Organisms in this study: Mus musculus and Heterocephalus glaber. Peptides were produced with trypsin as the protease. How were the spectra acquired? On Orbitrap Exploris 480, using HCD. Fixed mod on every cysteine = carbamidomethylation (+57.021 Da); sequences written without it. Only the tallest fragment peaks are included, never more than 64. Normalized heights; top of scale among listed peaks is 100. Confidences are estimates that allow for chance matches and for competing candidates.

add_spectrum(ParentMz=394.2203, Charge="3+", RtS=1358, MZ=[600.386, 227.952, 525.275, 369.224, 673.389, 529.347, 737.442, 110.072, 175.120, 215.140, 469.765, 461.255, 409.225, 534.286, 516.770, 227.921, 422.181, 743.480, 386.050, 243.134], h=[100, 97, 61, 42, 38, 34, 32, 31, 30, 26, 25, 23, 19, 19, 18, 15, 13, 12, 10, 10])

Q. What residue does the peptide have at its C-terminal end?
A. Residue: arginine (R).

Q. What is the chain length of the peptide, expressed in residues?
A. It contains 10 residues.

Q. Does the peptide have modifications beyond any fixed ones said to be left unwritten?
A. No, nothing to report.

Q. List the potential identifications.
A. LESNHAQLLR (confident, 99%)

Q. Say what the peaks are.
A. {"175.120": "y1", "529.347": "y4", "600.386": "y5", "737.442": "y6", "369.224": "y6++", "469.765": "y8++", "534.286": "y9++", "243.134": "b2", "461.255": "y8-NH3++", "525.275": "y9-H2O++", "215.140": "a2", "110.072": "imm. H"}

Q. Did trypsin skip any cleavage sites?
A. None present.

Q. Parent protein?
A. Serum deprivation-response protein (Cavin2, A0AAX6Q894, Heterocephalus glaber), residues 142 to 151 (not unique: other genes encoding it, 1).

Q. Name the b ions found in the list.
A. b2.

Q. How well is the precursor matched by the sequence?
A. By calculation the m/z is 394.2193, which means an error of +2.6 ppm.